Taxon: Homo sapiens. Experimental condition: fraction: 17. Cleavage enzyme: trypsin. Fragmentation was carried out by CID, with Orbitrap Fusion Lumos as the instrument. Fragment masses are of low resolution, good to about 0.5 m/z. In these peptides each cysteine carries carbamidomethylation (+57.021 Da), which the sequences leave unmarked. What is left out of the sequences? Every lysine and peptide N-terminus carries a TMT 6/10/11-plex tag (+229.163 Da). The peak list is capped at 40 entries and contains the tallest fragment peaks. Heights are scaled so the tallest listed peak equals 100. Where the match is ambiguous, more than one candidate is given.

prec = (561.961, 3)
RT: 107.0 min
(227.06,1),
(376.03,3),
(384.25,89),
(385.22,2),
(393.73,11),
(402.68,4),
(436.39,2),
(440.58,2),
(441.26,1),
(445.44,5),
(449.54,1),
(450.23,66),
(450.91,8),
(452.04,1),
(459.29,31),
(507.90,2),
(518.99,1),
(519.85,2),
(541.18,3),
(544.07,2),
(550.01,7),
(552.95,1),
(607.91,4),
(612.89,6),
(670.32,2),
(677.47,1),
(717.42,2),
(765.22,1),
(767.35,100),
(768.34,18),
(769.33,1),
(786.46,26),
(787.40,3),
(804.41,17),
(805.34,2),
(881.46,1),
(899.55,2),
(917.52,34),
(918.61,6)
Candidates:
  WLSTSIPEAQWH, 0.90
Modifications: only the fixed ones | Calculated monoisotopic mass: 1682.8619 Da | Intensity explained: 89% | Cleavages seen: 5 of 11 | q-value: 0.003 | Protein: Fatty acid synthase (FASN, P49327) | Protein's organism: Homo sapiens | Neutral mass: 1682.861 Da
Assigned peaks:
| m/z | ion |
|---|---|
| 767.35 | y(6) |
| 384.25 | y(6)(2+) |
| 450.23 | b(6)-H2O(2+) |
| 917.52 | b(6) |
| 459.29 | b(6)(2+) |
| 786.46 | b(5)-H2O |
| 768.34 | y(6) iso1 |
| 804.41 | b(5) |
| 393.73 | b(5)-H2O(2+) |
| 918.61 | b(6) iso1 |
| 402.68 | b(5)(2+) |
| 607.91 | b(9)(2+) |
| 541.18 | y(4) |
| 787.40 | b(5)-H2O iso1 |
| 507.90 | b(7)(2+) |
| 440.58 | y(7)(2+) |
| 670.32 | y(5) |
| 805.34 | b(5) iso1 |